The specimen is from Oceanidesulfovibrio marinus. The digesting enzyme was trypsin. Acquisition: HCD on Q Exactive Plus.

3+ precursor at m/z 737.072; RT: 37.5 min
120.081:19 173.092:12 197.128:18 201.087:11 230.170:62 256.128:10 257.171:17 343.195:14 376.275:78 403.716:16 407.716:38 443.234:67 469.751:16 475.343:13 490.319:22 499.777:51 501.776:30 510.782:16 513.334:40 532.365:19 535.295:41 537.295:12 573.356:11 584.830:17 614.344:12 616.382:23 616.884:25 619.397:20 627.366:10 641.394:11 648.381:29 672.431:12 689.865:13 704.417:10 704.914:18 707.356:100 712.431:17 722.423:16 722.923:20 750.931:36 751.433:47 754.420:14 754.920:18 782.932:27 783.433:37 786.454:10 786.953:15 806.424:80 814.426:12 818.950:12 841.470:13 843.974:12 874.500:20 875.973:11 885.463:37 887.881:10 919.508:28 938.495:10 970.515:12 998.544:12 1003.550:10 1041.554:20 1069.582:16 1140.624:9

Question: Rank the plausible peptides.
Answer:
1. (+229.16)-ANQAAEALAVAEEAQHK(+229.16) (very high)

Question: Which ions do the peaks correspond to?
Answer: {"y1": 376.275, "intact tag": 230.170, "y2": 513.334, "b7": 885.463, "y7": 1041.554, "y4": 712.431, "y2²⁺": 257.171, "b9": 1069.582, "y5": 841.470, "b8": 998.544, "b6": 814.426, "y6": 970.515, "b4": 614.344, "y3": 641.394, "y8": 1140.624}
Looks chimeric with: (+229.16)-AAGYDVLTATNAGPDK(+229.16)PGFM(+15.99)GGK(+229.16) (4+), giving y3 490.319, b5 707.356, b6 806.424, b7 919.508, y7 938.495